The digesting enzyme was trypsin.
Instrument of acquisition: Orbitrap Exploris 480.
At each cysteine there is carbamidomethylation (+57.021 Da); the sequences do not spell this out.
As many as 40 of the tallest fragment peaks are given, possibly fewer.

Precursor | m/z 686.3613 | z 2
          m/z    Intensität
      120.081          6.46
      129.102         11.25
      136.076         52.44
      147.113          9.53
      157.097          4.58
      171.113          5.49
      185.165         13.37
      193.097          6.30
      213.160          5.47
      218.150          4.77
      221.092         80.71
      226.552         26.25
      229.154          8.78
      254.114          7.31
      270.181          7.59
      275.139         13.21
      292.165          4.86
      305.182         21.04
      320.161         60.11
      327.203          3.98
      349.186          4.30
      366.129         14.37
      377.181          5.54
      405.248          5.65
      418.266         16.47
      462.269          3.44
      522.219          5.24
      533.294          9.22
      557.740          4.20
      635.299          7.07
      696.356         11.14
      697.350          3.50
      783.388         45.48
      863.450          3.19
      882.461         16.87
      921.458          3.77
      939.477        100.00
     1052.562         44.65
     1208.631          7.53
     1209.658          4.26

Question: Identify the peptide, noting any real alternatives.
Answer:
#1 YGVIGVSYDISAK | firm, 99%

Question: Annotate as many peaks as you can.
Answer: 147.113 -> y1 +K, 218.150 -> y2 +A, 305.182 -> y3 +S, 418.266 -> y4 +I, 533.294 -> y5 +D, 696.356 -> y6 +Y, 783.388 -> y7 +S, 882.461 -> y8 +V, 939.477 -> y9 +G, 1052.562 -> y10 +I, 221.092 -> b2 +YG, 320.161 -> b3 +V, 129.102 -> y1-H2O, 193.097 -> a2, 292.165 -> a3, 157.097 -> int. GV, 171.113 -> int. IG, 185.165 -> int. VI-CO, 213.160 -> int. VI, 270.181 -> int. GVI, 327.203 -> int. GVIG, 366.129 -> int. SYD, 136.076 -> immonium Y

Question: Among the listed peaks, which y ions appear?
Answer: y1, y2, y3, y4, y5, y6, y7, y8, y9 and y10.

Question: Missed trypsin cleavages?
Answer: Zero missed sites.

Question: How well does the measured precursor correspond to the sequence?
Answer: Calc. m/z 686.3614, error -0.1 ppm.

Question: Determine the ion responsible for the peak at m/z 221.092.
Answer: The ion observed at m/z 221.092 is b2. It represents the first 2 residues (YG), charge 1+.